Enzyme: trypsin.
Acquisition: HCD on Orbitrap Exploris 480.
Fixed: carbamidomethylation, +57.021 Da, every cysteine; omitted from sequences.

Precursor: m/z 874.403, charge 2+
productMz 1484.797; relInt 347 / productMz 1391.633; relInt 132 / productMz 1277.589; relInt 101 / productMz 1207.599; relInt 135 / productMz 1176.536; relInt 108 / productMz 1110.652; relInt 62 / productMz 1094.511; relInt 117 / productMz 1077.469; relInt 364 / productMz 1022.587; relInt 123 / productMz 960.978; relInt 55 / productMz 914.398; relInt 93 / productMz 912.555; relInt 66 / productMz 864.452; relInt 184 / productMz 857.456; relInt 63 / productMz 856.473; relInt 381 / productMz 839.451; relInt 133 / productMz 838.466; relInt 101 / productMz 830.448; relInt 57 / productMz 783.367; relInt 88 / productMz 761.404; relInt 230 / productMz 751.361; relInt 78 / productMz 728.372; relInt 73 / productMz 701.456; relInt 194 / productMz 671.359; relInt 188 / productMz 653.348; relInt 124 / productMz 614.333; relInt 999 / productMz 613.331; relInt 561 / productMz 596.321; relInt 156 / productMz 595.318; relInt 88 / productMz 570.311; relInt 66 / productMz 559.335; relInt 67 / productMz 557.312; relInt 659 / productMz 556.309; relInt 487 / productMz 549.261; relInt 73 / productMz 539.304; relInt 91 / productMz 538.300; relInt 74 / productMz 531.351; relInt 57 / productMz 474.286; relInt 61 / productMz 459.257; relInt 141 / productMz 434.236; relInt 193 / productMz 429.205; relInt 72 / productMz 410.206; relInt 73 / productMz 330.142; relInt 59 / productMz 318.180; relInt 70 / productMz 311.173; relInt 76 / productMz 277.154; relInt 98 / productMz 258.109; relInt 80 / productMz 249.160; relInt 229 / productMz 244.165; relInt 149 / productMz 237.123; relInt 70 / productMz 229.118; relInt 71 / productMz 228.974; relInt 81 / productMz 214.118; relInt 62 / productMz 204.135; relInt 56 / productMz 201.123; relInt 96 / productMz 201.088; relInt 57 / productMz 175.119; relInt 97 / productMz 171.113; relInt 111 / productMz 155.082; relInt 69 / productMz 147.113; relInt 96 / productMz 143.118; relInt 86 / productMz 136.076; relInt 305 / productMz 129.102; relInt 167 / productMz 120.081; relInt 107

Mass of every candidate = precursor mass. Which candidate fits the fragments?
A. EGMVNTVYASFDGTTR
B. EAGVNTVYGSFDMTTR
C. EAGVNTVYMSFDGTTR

C - EAGVNTVYMSFDGTTR.

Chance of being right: 99%
Ions assigned: {"120.08": "Imm-F", "136.08": "Imm-Y", "175.12": "y1", "201.09": "b2", "258.11": "b3", "434.24": "y4", "549.26": "y5", "783.37": "y7", "914.40": "y8", "1077.47": "y9", "1176.54": "y10", "1277.59": "y11", "1391.63": "y12"}